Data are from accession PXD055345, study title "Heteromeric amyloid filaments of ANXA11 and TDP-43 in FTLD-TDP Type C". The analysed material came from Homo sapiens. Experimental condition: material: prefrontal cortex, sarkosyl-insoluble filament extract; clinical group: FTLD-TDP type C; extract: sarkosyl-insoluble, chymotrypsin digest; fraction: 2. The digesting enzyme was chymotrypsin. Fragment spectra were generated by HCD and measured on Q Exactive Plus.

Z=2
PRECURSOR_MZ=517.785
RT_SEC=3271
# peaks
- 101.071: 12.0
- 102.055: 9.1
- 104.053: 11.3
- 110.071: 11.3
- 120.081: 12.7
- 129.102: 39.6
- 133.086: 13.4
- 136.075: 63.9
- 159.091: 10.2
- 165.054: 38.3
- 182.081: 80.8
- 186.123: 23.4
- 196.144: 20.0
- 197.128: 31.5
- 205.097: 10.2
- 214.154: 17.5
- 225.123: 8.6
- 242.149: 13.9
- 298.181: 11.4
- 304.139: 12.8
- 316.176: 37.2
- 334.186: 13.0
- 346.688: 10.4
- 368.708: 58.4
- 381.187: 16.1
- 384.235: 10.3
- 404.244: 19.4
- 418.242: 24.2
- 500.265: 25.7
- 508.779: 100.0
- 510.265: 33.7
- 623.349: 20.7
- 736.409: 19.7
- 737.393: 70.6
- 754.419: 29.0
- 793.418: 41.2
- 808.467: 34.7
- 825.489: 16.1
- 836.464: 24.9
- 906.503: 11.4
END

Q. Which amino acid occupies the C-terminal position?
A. Y, tyrosine.

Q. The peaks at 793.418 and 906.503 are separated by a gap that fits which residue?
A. The residue mass of leucine or isoleucine (L/I) is 113.084, which matches the gap of 113.085.

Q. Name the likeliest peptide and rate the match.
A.
- QLERINVY: very high, 99%

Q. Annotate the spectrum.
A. p-H2O++ at 508.78, y1 at 182.08, b6-NH3 at 737.39, Imm-Y at 136.08, b6-H2O++ at 368.71, y6 at 793.42, b4-NH3 at 510.27, b6 at 754.42, b7-NH3 at 836.46, b7-H2O++ at 418.24, b5-NH3 at 623.35, b6-H2O at 736.41, a2 at 214.15, b2 at 242.15, a1 at 101.07, y7 at 906.50, RIN internal at 384.24, Imm-E at 102.06, b2-NH3 at 225.12

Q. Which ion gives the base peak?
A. For m/z 508.779, the assignment is p-H2O++: the whole peptide after loss of water.

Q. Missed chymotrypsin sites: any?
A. 1 missed: after L2.

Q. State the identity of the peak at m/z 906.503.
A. Peak at m/z 906.503, assigned y7: the last 7 residues (LERINVY), charge 1+.

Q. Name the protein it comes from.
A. Tubulin beta-4A chain (TUBB4A, P04350), residues 43 to 50; number of other genes with the same peptide: 5.